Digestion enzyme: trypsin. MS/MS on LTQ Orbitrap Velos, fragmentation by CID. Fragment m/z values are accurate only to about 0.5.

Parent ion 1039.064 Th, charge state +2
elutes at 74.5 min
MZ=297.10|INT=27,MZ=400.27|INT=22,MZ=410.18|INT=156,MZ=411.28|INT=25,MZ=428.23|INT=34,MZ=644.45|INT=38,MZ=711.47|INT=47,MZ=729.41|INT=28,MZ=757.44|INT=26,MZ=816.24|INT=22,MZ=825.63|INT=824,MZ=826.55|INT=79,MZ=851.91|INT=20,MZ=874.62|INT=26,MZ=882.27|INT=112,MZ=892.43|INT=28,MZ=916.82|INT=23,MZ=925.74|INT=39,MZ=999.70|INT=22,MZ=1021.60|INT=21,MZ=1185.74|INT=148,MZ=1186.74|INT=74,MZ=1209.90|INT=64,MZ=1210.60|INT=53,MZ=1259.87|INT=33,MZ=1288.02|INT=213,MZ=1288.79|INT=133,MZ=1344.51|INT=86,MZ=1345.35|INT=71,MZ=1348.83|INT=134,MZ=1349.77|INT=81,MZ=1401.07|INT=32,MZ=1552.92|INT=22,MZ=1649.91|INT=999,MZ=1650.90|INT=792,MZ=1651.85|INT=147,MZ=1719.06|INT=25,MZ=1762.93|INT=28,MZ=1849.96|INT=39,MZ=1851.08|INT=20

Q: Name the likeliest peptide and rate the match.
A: VQSIPGFYGEELIEGVVIK
Est. probability: 0.99

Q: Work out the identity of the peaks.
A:
ion	m/z
b3-H2O	297.10
a4	400.27
b4-H2O	410.18
b4	428.23
y6	644.45
b7-H2O	711.47
b7	729.41
y7	757.44
y15++	825.63
b8-H2O	874.62
y16++	882.27
b8	892.43
y17++	925.74
y9	999.70
y11	1185.74
y11 isotope	1186.74
y12	1348.83
y12 isotope	1349.77
y14	1552.92
y15	1649.91
y15 isotope	1650.90
b16	1719.06
y16	1762.93
y17	1849.96
y17 isotope	1851.08

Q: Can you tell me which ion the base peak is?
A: m/z 1649.91 corresponds to y15, i.e. the last 15 residues (PGFYGEELIEGVVIK), charge 1+.

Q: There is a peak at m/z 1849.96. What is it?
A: The signal at m/z 1849.96 is annotated y17: the last 17 residues (SIPGFYGEELIEGVVIK), charge 1+.

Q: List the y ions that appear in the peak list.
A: y6, y7, y9, y11, y12, y14, y15, y16 and y17.